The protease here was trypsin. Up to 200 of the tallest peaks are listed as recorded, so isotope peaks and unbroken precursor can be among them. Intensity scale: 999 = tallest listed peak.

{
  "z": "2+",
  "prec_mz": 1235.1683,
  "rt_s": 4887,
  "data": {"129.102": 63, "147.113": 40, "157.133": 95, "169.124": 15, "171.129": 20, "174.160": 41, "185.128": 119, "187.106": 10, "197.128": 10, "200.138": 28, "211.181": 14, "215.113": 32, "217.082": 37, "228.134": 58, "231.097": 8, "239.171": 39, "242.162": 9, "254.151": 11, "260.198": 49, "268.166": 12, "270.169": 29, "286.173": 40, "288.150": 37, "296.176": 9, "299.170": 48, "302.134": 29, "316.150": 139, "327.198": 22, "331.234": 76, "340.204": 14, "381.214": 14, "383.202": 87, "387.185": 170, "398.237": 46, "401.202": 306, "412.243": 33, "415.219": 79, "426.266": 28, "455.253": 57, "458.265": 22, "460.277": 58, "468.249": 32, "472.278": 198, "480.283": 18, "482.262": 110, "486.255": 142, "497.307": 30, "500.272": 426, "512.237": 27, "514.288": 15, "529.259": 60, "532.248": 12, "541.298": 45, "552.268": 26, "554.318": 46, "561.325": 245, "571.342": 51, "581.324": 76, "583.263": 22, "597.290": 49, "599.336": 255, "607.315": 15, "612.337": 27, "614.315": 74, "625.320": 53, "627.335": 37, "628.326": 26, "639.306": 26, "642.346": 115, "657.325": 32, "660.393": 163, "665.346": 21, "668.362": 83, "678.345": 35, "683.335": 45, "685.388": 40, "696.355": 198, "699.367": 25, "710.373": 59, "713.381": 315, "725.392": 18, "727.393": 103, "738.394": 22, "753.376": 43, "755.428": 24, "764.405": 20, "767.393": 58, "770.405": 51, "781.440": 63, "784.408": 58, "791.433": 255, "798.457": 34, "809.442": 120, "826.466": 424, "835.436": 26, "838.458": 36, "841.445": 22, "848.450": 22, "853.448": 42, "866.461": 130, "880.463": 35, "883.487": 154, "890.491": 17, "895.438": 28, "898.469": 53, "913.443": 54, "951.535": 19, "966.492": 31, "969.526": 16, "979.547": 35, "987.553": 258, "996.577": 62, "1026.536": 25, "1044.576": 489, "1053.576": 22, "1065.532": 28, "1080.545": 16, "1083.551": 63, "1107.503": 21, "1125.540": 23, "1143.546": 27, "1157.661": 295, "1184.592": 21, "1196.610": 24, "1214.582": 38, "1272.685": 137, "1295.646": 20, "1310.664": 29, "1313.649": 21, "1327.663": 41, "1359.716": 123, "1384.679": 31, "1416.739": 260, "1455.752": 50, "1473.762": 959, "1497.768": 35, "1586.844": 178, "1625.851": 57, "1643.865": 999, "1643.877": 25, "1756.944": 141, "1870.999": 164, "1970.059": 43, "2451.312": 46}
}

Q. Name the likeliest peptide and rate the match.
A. {"AITDVVNIGIGGSDLGPVMVTEALK": 0.99}

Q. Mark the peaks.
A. 147.113 (y1), 260.198 (y2), 331.234 (y3), 460.277 (y4), 561.325 (y5), 660.393 (y6), 791.433 (y7), 987.553 (y9), 1044.576 (y10), 1157.661 (y11), 1272.685 (y12), 1359.716 (y13), 1416.739 (y14), 1473.762 (y15), 1586.844 (y16), 1643.865 (y17), 1756.944 (y18), 1870.999 (y19), 1970.059 (y20), 185.128 (b2), 286.173 (b3), 401.202 (b4), 500.272 (b5), 599.336 (b6), 713.381 (b7), 826.466 (b8), 883.487 (b9), 996.577 (b10), 129.102 (y1-H2O), 1455.752 (y15-H2O), 1625.851 (y17-H2O), 268.166 (b3-H2O), 482.262 (b5-H2O), 581.324 (b6-H2O), 696.355 (b7-NH3), 809.442 (b8-NH3), 866.461 (b9-NH3), 979.547 (b10-NH3), 1295.646 (b14-NH3), 157.133 (a2), 472.278 (a5), 571.342 (a6), 685.388 (a7), 197.128 (PV internal), 200.138 (NI-CO internal), 217.082 (TD internal), 228.134 (NI internal), 231.097 (TE internal), 254.151 (GPV internal), 302.134 (TEA internal), 316.150 (TDV internal), 398.237 (NIGI internal), 415.219 (TDVV internal), 657.325 (PVMVTE internal)

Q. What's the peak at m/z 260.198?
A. The ion at m/z 260.198 is y2, corresponding to the last 2 residues (LK), charge 1+.

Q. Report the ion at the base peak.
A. That's y17 at m/z 1643.865, in other words the last 17 residues (GIGGSDLGPVMVTEALK), charge 1+.

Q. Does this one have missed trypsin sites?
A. Missed sites: 0.

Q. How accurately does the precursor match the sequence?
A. The m/z calculates to 1235.1671, so the error is +1.0 ppm.